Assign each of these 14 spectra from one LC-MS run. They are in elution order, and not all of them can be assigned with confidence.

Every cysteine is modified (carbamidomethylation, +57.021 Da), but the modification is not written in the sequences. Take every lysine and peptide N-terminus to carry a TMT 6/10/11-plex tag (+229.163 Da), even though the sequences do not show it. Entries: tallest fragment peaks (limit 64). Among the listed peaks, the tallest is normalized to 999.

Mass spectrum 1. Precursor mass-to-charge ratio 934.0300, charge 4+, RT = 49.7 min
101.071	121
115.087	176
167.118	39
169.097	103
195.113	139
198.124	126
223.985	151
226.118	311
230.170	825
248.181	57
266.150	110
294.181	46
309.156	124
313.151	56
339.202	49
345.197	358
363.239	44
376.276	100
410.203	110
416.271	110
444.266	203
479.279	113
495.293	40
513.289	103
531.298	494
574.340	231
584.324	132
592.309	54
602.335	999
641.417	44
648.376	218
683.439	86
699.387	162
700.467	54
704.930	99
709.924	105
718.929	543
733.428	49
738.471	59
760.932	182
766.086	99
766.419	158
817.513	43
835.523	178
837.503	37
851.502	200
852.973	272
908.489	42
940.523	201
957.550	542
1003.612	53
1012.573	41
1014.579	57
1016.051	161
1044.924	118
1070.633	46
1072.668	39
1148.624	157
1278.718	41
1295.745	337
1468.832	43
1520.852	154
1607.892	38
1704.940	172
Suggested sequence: DVSAPPPVSKPPAPTQPSPQPQIPCPARK isolated at M+1
Confidence: almost certain
Formula: C159[13C]12H278N41[15N]3O46S | Theoretical neutral mass: 3731.0801 Da | Matched intensity: 90% | Stretches of unproven order: P7-K10, P11-A13, P14-Q16, P19-Q20, P21-Q22, P24-C25, P26-R28
Peak identities: 101.071 -> imm(Q), 167.118 -> int PP-CO, 169.097 -> int AP, 195.113 -> int PP, 198.124 -> int QP-CO, 226.118 -> int QP, 230.170 -> tag ion, 266.150 -> int APP, 294.181 -> int PPV, 313.151 -> int QPS, 339.202 -> int PQI, 345.197 -> b1, 376.276 -> y1, 410.203 -> int QPSP, 416.271 -> a2, 444.266 -> b2, 479.279 -> y6^2+, 513.289 -> b3-H2O, 531.298 -> b3, 574.340 -> a4, 584.324 -> b4-H2O, 592.309 -> int PPAPTQ, 602.335 -> b4, 641.417 -> int PVSK, 648.376 -> y9^2+, 683.439 -> y4-NH3, 699.387 -> b5, 700.467 -> y4, 709.924 -> b10-H2O^2+, 718.929 -> b10^2+, 738.471 -> int PPVSK, 760.932 -> y11^2+, 766.086 -> y19^3+, 766.419 -> y19^3+ isotope, 835.523 -> int PPPVSK, 851.502 -> b13^2+, 852.973 -> y13^2+, 908.489 -> y14-NH3^2+, 940.523 -> y6-NH3, 957.550 -> y6, 1014.579 -> b16^2+, 1016.051 -> y16^2+, 1070.633 -> y7, 1148.624 -> y19^2+, 1278.718 -> y9-NH3, 1295.745 -> y9, 1468.832 -> y23^2+, 1520.852 -> y11, 1607.892 -> y12, 1704.940 -> y13

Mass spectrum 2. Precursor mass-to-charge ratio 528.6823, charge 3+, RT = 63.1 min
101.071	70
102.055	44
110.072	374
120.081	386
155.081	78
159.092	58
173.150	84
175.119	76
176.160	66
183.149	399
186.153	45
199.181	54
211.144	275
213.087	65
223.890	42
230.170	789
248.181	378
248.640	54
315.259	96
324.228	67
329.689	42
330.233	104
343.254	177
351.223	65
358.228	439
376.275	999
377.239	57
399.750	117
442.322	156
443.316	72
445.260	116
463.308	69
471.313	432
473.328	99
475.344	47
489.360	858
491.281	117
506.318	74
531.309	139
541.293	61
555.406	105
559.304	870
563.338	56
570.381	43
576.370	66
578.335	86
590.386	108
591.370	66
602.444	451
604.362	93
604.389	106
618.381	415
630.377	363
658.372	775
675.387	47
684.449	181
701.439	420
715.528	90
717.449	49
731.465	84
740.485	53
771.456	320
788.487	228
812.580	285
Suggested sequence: QSNVLPIIIK isolated at M+1
Confidence: almost certain
Formula: C68[13C]8H133N15[15N]2O18 | Theoretical neutral mass: 1582.0224 Da | Matched intensity: 57% | Stretches of unproven order: none
Peak identities: 101.071 -> imm(Q), 183.149 -> int LP-CO, 211.144 -> int LP, 230.170 -> tag ion, 324.228 -> int LPI, 330.233 -> a1, 358.228 -> b1, 376.275 -> y1, 445.260 -> b2, 489.360 -> y2, 531.309 -> a3, 541.293 -> b3-H2O, 559.304 -> b3, 602.444 -> y3, 630.377 -> a4, 658.372 -> b4, 715.528 -> y4, 771.456 -> b5, 812.580 -> y5

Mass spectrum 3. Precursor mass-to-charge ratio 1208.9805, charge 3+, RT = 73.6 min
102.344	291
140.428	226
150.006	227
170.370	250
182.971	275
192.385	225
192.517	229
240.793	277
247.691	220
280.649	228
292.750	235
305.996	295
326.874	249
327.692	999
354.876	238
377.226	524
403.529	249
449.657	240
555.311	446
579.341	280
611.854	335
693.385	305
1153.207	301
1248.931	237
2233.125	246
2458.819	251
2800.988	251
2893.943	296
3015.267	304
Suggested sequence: VSTHVIENIYLPAAQTMNSGTFNTTVDIK isolated at M+2
Confidence: about even
Peak identities: 327.692 -> b4^2+, 377.226 -> b5^2+, 555.311 -> b8^2+, 611.854 -> b9^2+, 693.385 -> b10^2+

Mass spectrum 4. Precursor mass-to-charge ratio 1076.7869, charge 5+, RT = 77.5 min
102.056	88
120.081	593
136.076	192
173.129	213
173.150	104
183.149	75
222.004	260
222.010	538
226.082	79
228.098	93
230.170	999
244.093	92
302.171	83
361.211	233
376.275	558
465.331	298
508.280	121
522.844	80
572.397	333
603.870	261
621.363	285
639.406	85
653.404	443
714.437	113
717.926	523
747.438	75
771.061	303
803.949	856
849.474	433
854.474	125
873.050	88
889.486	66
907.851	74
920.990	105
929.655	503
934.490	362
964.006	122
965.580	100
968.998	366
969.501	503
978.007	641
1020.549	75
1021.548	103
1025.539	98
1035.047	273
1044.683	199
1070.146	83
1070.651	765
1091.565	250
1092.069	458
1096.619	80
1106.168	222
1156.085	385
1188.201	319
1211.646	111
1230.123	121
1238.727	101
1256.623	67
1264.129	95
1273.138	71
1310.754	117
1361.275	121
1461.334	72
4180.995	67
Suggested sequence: MFILDKVEGDTCSLNEFSITGSTYAPIGEVQKDDKPVK isolated at M+2
Confidence: almost certain
Formula: C226[13C]20H395N50[15N]5O73S2 | Theoretical neutral mass: 5376.8851 Da | Matched intensity: 75% | Stretches of unproven order: L4-D5, G9-D10, L14-N15, F17-S18, I19-Y24, P26-I27, G28-D33, P36-V37
Peak identities: 102.056 -> imm(E), 120.081 -> imm(F), 136.076 -> imm(Y), 226.082 -> int NE-H2O, 230.170 -> tag ion, 244.093 -> int NE, 302.171 -> int SIT, 361.211 -> b1, 376.275 -> y1, 465.331 -> y4^2+, 508.280 -> b2, 522.844 -> y5^2+, 572.397 -> y3, 603.870 -> b6^2+, 621.363 -> b3, 653.404 -> b7^2+, 714.437 -> int EVQK, 717.926 -> b8^2+, 803.949 -> b10^2+, 849.474 -> b5, 854.474 -> b11^2+, 929.655 -> y4, 934.490 -> b12^2+, 965.580 -> y11^2+, 968.998 -> b13-H2O^2+, 969.501 -> b13-H2O^2+ isotope, 978.007 -> b13^2+, 1025.539 -> b14-H2O^2+, 1044.683 -> y5, 1070.651 -> y13^2+, 1091.565 -> b15^2+, 1092.069 -> b15^2+ isotope, 1106.168 -> y14^2+, 1156.085 -> b16^2+, 1264.129 -> b18-H2O^2+, 1273.138 -> b18^2+

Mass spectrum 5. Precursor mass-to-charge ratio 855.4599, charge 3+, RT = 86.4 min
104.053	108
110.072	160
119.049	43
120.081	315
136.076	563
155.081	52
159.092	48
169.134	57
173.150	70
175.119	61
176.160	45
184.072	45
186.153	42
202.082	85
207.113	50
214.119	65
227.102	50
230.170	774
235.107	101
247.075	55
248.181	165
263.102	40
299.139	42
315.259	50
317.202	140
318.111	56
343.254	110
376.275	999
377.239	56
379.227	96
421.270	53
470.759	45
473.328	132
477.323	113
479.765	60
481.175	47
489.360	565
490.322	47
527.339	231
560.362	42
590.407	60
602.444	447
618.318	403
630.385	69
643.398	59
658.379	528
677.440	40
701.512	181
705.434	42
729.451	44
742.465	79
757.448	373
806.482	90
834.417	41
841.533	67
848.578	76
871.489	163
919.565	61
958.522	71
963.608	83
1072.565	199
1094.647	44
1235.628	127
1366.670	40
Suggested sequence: SPLMVNSNYYAMDFVLIK isolated at M+1
Confidence: almost certain
Formula: C113[13C]8H189N23[15N]2O31S2 | Theoretical neutral mass: 2562.3632 Da | Matched intensity: 72% | Stretches of unproven order: P2-L3, Y10-A11
Peak identities: 104.053 -> imm(M), 120.081 -> imm(F), 136.076 -> imm(Y), 184.072 -> int NS-H2O, 202.082 -> int NS, 207.113 -> int YA-CO, 214.119 -> int VN, 230.170 -> tag ion, 235.107 -> int YA, 247.075 -> int MD, 263.102 -> int DF, 317.202 -> b1, 318.111 -> int AMD, 376.275 -> y1, 481.175 -> int YAMD, 489.360 -> y2, 527.339 -> b3, 602.444 -> y3, 630.385 -> a4, 658.379 -> b4, 701.512 -> y4, 729.451 -> a5, 757.448 -> b5, 848.578 -> y5, 871.489 -> b6, 958.522 -> b7, 963.608 -> y6, 1072.565 -> b8, 1094.647 -> y7, 1235.628 -> b9

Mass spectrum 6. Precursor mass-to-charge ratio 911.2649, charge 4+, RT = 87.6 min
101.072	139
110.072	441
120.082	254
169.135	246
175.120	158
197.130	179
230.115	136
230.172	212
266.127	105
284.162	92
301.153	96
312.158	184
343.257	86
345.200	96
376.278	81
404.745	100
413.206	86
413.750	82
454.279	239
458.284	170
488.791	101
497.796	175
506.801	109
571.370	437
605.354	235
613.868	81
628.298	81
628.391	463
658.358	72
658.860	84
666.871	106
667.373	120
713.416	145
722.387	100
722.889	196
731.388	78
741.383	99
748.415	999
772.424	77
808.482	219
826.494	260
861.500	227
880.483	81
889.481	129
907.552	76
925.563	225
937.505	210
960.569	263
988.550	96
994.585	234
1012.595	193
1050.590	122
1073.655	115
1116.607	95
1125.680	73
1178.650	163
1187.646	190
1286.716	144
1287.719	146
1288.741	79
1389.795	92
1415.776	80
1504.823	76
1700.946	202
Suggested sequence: DLLGPTVSLTQAAFTPVPVDTSQIVLPPHLER isolated at M+1
Confidence: almost certain
Formula: C163[13C]4H271N40[15N]O49 | Theoretical neutral mass: 3640.0079 Da | Matched intensity: 63% | Stretches of unproven order: P5-T6, T10-V17, P18-V19, S22-Q23, P27-E31
Peak identities: 101.072 -> imm(Q), 110.072 -> imm(H), 120.082 -> imm(F), 169.135 -> int PV-CO, 175.120 -> y1, 197.130 -> int PV, 230.115 -> int TQ, 230.172 -> tag ion, 301.153 -> int TQA, 312.158 -> int PVD, 345.200 -> b1, 413.206 -> int PVDT, 458.284 -> b2, 571.370 -> b3, 628.298 -> int PVDTSQ, 628.391 -> b4, 731.388 -> y6-NH3, 748.415 -> y6, 808.482 -> b6-H2O, 826.494 -> b6, 861.500 -> y7, 907.552 -> b7-H2O, 925.563 -> b7, 960.569 -> y8, 994.585 -> b8-H2O, 1012.595 -> b8, 1073.655 -> y9, 1125.680 -> b9, 1288.741 -> y11, 1389.795 -> y12, 1504.823 -> y13, 1700.946 -> y15

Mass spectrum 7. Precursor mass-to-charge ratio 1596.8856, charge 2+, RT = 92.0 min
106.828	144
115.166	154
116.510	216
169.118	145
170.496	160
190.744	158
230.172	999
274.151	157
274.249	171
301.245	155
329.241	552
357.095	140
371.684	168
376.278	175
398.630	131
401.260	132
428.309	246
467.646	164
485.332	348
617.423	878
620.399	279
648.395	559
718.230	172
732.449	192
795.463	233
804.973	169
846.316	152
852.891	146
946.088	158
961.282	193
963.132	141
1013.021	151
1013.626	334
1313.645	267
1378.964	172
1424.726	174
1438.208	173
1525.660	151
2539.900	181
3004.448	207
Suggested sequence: VVGYFVSGCDPTIMGIGPVPAIN[Deamidated]GALK isolated at M+1
Confidence: highly likely
Formula: C140[13C]8H237N31[15N]2O40S2 | Theoretical neutral mass: 3190.7176 Da | Matched intensity: 54% | Stretches of unproven order: V6-D10, P11-V19, P20-I22, G24-L26
Peak identities: 230.172 -> tag ion, 301.245 -> a1, 329.241 -> b1, 376.278 -> y1, 428.309 -> b2, 485.332 -> b3, 617.423 -> y4, 620.399 -> a4, 648.395 -> b4, 732.449 -> y5, 795.463 -> b5, 1013.626 -> y8, 1313.645 -> b10

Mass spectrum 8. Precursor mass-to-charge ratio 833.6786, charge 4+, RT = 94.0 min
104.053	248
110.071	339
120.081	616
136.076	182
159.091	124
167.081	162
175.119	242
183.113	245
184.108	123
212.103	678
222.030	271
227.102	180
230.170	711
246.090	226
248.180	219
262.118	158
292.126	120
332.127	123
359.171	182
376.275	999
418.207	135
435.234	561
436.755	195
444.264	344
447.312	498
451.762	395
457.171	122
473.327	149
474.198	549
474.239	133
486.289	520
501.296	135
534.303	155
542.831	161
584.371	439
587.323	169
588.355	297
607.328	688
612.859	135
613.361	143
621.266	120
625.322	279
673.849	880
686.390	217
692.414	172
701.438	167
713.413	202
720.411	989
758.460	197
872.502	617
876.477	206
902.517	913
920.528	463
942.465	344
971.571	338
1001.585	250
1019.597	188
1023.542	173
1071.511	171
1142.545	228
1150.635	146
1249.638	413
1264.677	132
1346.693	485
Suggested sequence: VDYILSVMNVPNFDFPPEFYEHAK isolated at M+2
Confidence: about even
Competing matches: VDYILSVMNVPN[Deamidated]FDFPPEFYEHAK isolated at M+1, about even
Peak identities, assuming the first: 104.053 -> imm(M), 110.071 -> imm(H), 120.081 -> imm(F), 136.076 -> imm(Y), 184.108 -> int PN-CO, 212.103 -> int PN, 227.102 -> int PE, 230.170 -> tag ion, 246.090 -> int MN, 262.118 -> int NF, 359.171 -> int PNF, 376.275 -> y1, 444.264 -> b2, 447.312 -> y2, 474.198 -> int PNFD, 584.371 -> y3, 607.328 -> b3, 621.266 -> int PNFDF, 625.322 -> y8^2+, 673.849 -> y9^2+, 692.414 -> a4, 713.413 -> y4, 720.411 -> b4, 876.477 -> y5, 902.517 -> b6-H2O, 920.528 -> b6, 1001.585 -> b7-H2O, 1019.597 -> b7, 1023.542 -> y6, 1150.635 -> b8, 1249.638 -> y8, 1264.677 -> b9, 1346.693 -> y9

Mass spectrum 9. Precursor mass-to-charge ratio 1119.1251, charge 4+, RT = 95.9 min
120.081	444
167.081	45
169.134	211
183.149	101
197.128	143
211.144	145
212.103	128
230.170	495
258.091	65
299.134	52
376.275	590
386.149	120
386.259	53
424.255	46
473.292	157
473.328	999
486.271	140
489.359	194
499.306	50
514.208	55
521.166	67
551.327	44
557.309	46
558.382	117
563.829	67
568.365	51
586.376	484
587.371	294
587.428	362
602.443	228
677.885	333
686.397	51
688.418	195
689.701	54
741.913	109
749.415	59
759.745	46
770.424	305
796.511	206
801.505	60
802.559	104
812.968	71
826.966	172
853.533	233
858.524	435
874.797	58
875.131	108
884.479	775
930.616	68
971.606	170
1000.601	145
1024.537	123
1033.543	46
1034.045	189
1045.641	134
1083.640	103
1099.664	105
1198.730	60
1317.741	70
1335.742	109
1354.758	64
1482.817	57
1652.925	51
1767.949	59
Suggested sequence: KPSPEELDQGIDPNSPLFQAILDNPVVQLGLTNPK isolated at M+2
Confidence: highly likely
Competing matches: KPSPEELDQGIDPNSPLFQAILDN[Deamidated]PVVQLGLTNPK isolated at M+1, less likely
Formula: C193[13C]12H331N46[15N]3O61 | Theoretical neutral mass: 4470.4619 Da | Matched intensity: 70% | Stretches of unproven order: P2-S3, P4-E5, L7-D8, P13-S15, P16-V26
Peak identities, assuming the first: 120.081 -> imm(F), 169.134 -> int PV-CO, 183.149 -> int PL-CO, 197.128 -> int PV, 211.144 -> int PL, 212.103 -> int PN, 230.170 -> tag ion, 299.134 -> int PNS, 376.275 -> y1, 386.259 -> b3^2+, 424.255 -> int PVVQ, 473.328 -> y2, 486.271 -> int PLFQ, 499.306 -> b5^2+, 557.309 -> int PLFQA, 563.829 -> b6^2+, 587.371 -> y3, 587.428 -> b1, 677.885 -> b8^2+, 688.418 -> y4, 741.913 -> b9^2+, 770.424 -> b10^2+, 801.505 -> y5, 826.966 -> b11^2+, 858.524 -> y6, 884.479 -> b12^2+, 971.606 -> y7, 1024.537 -> b15-H2O^2+, 1033.543 -> b15^2+, 1034.045 -> b15^2+ isotope, 1099.664 -> y8, 1198.730 -> y9, 1354.758 -> b8, 1482.817 -> b9, 1652.925 -> b11, 1767.949 -> b12

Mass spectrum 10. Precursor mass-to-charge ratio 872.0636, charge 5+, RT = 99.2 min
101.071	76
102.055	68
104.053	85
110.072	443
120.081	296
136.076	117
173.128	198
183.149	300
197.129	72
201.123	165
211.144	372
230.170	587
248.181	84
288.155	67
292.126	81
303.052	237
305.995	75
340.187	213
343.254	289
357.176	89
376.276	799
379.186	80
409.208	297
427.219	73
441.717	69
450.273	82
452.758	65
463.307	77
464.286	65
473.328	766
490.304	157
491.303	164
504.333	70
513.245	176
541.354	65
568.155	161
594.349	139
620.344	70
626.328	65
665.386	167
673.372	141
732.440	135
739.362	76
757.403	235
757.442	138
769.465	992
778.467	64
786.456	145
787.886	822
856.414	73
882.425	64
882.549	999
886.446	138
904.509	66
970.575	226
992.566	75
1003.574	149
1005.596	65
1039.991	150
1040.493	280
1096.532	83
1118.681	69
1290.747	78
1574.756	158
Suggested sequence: LPTIDLPIESVSLSLQDLIGYFHPPDEHLEHEDK isolated at M+1
Confidence: highly likely
Formula: C193[13C]8H310N44[15N]2O61 | Theoretical neutral mass: 4354.2779 Da | Matched intensity: 66% | Stretches of unproven order: P2-T3, I4-D5, P7-L18, G20-F22, P25-L29
Peak identities: 101.071 -> imm(Q), 102.055 -> imm(E), 110.072 -> imm(H), 120.081 -> imm(F), 136.076 -> imm(Y), 173.128 -> int SL-CO, 183.149 -> int LP-CO, 201.123 -> int SL, 211.144 -> int LP, 230.170 -> tag ion, 288.155 -> int SLS, 340.187 -> int PIE, 343.254 -> b1, 357.176 -> int LQD, 376.276 -> y1, 427.219 -> int PTID, 491.303 -> y2, 541.354 -> b3, 620.344 -> y3, 739.362 -> y10^2+, 757.403 -> y4, 769.465 -> b5, 787.886 -> y11^2+, 856.414 -> y12^2+, 882.549 -> b6, 886.446 -> y5, 1039.991 -> y15^2+, 1040.493 -> y15^2+ isotope, 1096.532 -> y16^2+, 1290.747 -> b10-H2O, 1574.756 -> y11

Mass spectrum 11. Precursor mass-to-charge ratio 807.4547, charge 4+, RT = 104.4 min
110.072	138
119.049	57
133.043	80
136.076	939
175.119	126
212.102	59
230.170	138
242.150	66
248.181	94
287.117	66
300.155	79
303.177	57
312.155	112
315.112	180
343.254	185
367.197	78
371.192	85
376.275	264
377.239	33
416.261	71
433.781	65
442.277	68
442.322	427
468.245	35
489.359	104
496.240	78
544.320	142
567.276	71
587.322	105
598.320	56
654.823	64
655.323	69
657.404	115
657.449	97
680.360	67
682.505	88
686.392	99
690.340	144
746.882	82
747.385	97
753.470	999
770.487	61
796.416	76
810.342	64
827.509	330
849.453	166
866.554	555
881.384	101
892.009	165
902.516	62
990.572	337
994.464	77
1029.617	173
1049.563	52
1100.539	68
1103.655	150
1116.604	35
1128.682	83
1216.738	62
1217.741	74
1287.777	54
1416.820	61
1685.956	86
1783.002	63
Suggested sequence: IVPVDIYVPGCPPTAEALLYGILQLQR isolated at M+2
Confidence: almost certain
Formula: C147[13C]4H243N34[15N]O40S | Theoretical neutral mass: 3223.7882 Da | Matched intensity: 69% | Stretches of unproven order: P3-D5, P9-C11, P13-A15
Peak identities: 133.043 -> imm(C(cam)), 136.076 -> imm(Y), 175.119 -> y1, 230.170 -> tag ion, 242.150 -> int LQ, 303.177 -> y2, 312.155 -> int PVD, 315.112 -> int PGC, 343.254 -> b1, 367.197 -> int PPTA, 377.239 -> y6-NH3^2+, 416.261 -> y3, 442.322 -> b2, 496.240 -> int PPTAE, 544.320 -> y4, 567.276 -> int PPTAEA, 657.404 -> y5, 753.470 -> b5, 770.487 -> y6, 827.509 -> y7, 866.554 -> b6, 892.009 -> y16^2+, 990.572 -> y8, 1029.617 -> b7, 1103.655 -> y9, 1128.682 -> b8, 1216.738 -> y10, 1217.741 -> y10 isotope, 1287.777 -> y11, 1416.820 -> y12, 1685.956 -> y15, 1783.002 -> y16

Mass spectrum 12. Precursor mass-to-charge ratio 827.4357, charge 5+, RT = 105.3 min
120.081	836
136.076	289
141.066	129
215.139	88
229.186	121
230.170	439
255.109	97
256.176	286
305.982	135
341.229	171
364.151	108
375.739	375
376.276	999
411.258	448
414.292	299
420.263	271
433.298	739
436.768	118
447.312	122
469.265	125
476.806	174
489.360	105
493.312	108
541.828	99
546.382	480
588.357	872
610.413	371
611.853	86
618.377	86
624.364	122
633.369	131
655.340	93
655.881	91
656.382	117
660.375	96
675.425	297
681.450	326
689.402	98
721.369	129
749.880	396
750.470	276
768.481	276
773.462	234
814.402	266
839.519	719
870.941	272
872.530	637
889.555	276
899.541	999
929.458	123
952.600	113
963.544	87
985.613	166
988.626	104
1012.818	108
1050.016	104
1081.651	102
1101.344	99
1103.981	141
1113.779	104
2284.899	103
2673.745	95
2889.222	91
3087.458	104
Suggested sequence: IAPVASALETTFDVVAAFSGVDLEGGTCSHPLTPDK isolated at M+2
Confidence: highly likely
Formula: C178[13C]8H294N42[15N]2O59S | Theoretical neutral mass: 4130.1288 Da | Matched intensity: 50% | Stretches of unproven order: I1-A2, P3-V4, T10-F18, S19-D22, G26-H30, P31-L32, P34-D35
Peak identities: 120.081 -> imm(F), 215.139 -> int LT, 230.170 -> tag ion, 364.151 -> int TFD, 376.276 -> y1, 414.292 -> b2, 588.357 -> y3, 610.413 -> b4, 681.450 -> b5, 689.402 -> y4, 721.369 -> y11^2+, 749.880 -> y12^2+, 750.470 -> b6-H2O, 768.481 -> b6, 814.402 -> y13^2+, 839.519 -> b7, 870.941 -> y14^2+, 899.541 -> y6, 952.600 -> b8, 1050.016 -> y18^2+, 1081.651 -> b9

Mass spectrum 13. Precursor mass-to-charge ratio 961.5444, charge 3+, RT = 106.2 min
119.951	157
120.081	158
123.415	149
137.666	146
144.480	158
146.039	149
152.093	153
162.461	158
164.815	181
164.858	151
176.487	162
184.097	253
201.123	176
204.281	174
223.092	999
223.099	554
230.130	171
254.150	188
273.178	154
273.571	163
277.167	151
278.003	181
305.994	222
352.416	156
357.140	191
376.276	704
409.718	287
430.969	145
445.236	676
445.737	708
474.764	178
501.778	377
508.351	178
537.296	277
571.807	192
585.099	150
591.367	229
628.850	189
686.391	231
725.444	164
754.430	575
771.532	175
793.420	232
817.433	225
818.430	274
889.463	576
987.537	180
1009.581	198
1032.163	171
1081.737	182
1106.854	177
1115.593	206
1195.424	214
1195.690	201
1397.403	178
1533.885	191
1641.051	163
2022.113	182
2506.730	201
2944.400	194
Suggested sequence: AEM[Oxidation]LQALASLEAVLLQTVYNTK isolated at M+2
Confidence: highly likely
Formula: C123[13C]8H220N28[15N]2O39S | Theoretical neutral mass: 2879.6084 Da | Matched intensity: 17% | Stretches of unproven order: A1-Q5, L7-L14, L15-V18, N20-T21
Peak identities: 376.276 -> y1, 591.367 -> y3, 754.430 -> y4, 818.430 -> b5, 889.463 -> b6, 1195.690 -> y8

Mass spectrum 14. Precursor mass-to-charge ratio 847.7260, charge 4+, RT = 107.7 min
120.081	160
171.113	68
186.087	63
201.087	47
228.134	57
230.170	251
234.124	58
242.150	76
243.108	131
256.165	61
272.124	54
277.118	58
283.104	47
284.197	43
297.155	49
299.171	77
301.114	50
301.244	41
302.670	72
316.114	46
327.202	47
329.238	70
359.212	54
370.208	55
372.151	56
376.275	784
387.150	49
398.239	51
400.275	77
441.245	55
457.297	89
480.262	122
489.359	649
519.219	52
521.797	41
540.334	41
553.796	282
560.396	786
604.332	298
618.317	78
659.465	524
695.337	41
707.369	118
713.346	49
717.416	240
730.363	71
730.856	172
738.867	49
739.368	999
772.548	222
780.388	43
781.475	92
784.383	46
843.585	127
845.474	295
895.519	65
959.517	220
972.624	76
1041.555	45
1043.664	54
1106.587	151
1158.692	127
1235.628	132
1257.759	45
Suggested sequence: VAGM[Oxidation]LQNFEGNAVAAIAGGLVDAEALVALK isolated at M+1
Confidence: almost certain
Formula: C145[13C]8H254N36[15N]2O45S | Theoretical neutral mass: 3385.8685 Da | Matched intensity: 72% | Stretches of unproven order: G10-L20
Peak identities: 120.081 -> imm(F), 171.113 -> int AV, 186.087 -> int NA, 201.087 -> int AE, 228.134 -> int GGL, 230.170 -> tag ion, 242.150 -> int LQ, 243.108 -> int QN, 256.165 -> int AAI, 272.124 -> int AEA, 277.118 -> int FE, 283.104 -> int EGN-H2O, 284.197 -> int ALV, 299.171 -> int IAGG, 301.114 -> int EGN, 301.244 -> a1, 316.114 -> int DAE, 327.202 -> int AAIA, 329.238 -> b1, 372.151 -> int EGNA, 376.275 -> y1, 387.150 -> int DAEA, 400.275 -> b2, 457.297 -> b3, 489.359 -> y2, 519.219 -> int QNFE, 540.334 -> b4-CH4SO, 560.396 -> y3, 604.332 -> b4, 659.465 -> y4, 717.416 -> b5, 772.548 -> y5, 781.475 -> b6-CH4SO, 843.585 -> y6, 845.474 -> b6, 895.519 -> b7-CH4SO, 959.517 -> b7, 972.624 -> y7, 1043.664 -> y8, 1106.587 -> b8, 1158.692 -> y9, 1235.628 -> b9, 1257.759 -> y10

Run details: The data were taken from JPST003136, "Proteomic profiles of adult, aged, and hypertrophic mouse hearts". The biological material was derived from Mus musculus. Recorded for this sample: strain: C57BL/6J; material: heart left ventricle. Proteolysis was carried out with trypsin. Tandem mass spectra were obtained on Q Exactive by means of HCD fragmentation.